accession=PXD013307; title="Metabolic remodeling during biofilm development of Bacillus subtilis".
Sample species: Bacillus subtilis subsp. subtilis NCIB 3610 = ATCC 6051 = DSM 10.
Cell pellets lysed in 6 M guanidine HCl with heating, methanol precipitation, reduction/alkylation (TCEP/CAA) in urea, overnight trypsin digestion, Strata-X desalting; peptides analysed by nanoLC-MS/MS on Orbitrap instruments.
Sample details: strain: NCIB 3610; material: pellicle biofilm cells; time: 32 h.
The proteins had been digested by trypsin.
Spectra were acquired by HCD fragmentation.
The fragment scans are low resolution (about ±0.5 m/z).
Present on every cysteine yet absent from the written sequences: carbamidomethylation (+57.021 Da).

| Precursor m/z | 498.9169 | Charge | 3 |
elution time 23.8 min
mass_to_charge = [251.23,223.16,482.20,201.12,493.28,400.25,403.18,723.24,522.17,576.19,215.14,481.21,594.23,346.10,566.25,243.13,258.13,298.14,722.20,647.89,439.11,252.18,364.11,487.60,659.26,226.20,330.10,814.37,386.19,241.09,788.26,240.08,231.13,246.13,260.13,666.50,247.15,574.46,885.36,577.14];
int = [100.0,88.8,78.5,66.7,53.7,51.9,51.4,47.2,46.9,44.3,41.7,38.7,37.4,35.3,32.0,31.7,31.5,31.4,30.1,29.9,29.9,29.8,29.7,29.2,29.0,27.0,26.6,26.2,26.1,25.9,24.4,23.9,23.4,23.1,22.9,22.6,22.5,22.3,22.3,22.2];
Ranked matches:
- HLIETIEHCSQK [secure, 99%]
Mods: only the fixed ones
Monoisotopic mass: 1493.7297 Da
Precursor mass error: -0.5 ppm
Explained intensity: 36%
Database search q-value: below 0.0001
From protein: Plipastatin synthase subunit A (ppsA, P39845)
Protein positions: 2520-2531
Residues whose order the peaks leave open: H1-L2, C9-K12
Assigned peaks:
ion	m/z
a2	223.16
b2	251.23
b5^2	298.14
y5^2	330.10
b3	364.11
b8^2	487.60
b4	493.28
y4	522.17
y9^2	566.25
b5	594.23
y5	659.26
y6	788.26